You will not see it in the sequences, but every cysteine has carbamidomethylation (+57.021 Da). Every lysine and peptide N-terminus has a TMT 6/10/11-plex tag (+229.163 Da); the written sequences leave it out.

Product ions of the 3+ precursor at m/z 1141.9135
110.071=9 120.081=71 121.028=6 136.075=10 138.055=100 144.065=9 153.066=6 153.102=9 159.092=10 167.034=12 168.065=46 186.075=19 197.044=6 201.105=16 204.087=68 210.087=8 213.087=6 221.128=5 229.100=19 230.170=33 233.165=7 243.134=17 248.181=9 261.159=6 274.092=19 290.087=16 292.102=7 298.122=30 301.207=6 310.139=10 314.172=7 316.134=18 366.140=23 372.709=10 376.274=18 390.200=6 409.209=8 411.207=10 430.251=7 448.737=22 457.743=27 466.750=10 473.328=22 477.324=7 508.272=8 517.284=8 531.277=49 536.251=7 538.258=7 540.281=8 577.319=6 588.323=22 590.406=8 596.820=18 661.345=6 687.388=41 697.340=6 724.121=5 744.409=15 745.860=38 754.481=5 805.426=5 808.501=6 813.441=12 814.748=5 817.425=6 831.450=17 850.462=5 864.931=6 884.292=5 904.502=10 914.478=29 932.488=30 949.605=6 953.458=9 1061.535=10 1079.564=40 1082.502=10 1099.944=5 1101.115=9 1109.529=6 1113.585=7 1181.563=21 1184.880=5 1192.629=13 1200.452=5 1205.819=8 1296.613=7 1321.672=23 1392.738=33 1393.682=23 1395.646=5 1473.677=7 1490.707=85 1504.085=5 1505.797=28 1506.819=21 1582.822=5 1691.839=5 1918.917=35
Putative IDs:
* GTEAVGSTFLEAIPMSLPPDVEFNRPFLC 99%
Elemental formula: C152[13C]4H240N35[15N]O46S2
Theoretical neutral mass: 3422.7093 Da
Precursor error: +2.7 ppm
Protein: Alpha-1-antiproteinase (SERPINA1, P34955)
Protein positions: 366-394
Taxon: Bos taurus
Precursor neutral mass: 3422.719 Da
Fragment assignments:
  120.081 Imm-F
  230.170 whole tag
  298.122 int PMS-H2O
  310.139 int PPD
  314.172 int LEA
  316.134 int PMS
  390.200 int FLE
  409.209 int PPDV
  517.284 b3
  536.251 y4
  588.323 b4
  687.388 b5
  697.340 y11^2
  744.409 b6
  745.860 y12^2
  813.441 b7-H2O
  831.450 b7
  914.478 b8-H2O
  932.488 b8
  953.458 y7
  1061.535 b9-H2O
  1079.564 b9
  1082.502 y8
  1181.563 y9
  1192.629 b10
  1296.613 y10
  1321.672 b11
  1392.738 b12
  1393.682 y11
  1473.677 y12-NH3
  1490.707 y12
  1505.797 b13
  1918.917 y16

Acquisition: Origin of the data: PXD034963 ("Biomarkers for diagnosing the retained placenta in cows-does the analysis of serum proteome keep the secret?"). Sample species: Bos taurus. The study asked whether the serum proteome of dairy cows reveals biomarkers of retained placenta. Serum collected 12-24 h after calving from 9 cows with retained placenta and 6 with physiologic puerperium was compared by TMT-labelled LC-MS/MS, with each run holding five samples plus a pooled internal standard. Recorded for this sample: material: serum; time: 12-24 h after calving; mixed groups: retained placenta and physiologic puerperium samples plus pooled internal standard. Digestion of the proteins employed trypsin. The instrument in this experiment was Q Exactive.